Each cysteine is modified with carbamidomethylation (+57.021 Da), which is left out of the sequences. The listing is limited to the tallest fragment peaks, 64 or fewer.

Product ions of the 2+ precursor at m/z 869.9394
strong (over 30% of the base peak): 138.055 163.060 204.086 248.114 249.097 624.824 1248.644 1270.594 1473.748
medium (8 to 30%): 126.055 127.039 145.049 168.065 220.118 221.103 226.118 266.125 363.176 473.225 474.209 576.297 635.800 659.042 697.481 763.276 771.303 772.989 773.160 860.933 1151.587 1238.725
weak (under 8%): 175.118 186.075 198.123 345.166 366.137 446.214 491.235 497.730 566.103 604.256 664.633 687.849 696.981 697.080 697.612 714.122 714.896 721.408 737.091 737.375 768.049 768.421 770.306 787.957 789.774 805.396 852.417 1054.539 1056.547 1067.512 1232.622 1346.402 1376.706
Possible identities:
1. QHPQPPPAQNQNQVR (90%)
Elemental formula: C73H115N27O23
Cleavages seen: 6 of 14
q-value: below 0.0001
Source protein: Zyxin (Zyx, Q62523)
Residues: 321-335
Observed mass: 1737.864 Da
Order taken from the database: Q1-H2, P7-V14
Fragment ions: 175.118 y1, 1054.539 y9, 1151.587 y10, 576.297 y10^2+, 1248.644 y11, 624.824 y11^2+, 1376.706 y12, 1473.748 y13, 737.375 y13^2+, 266.125 b2, 363.176 b3, 491.235 b4, 248.114 b2-H2O, 249.097 b2-NH3, 345.166 b3-H2O, 473.225 b4-H2O, 474.209 b4-NH3, 860.933 prec-H2O^2+, 198.123 PQ-CO internal, 226.118 PQ internal

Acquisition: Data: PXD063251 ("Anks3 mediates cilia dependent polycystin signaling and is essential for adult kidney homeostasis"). The specimen is from Mus musculus. Sample conditions: strain: Pkd1 flox/flox; Pax8rtTA; TetOCre; material: primary kidney cell culture; extract: anti-Anks3 immunoprecipitate, 75 kDa gel band. Peptides were generated by digestion with trypsin. MS used: Q Exactive Plus.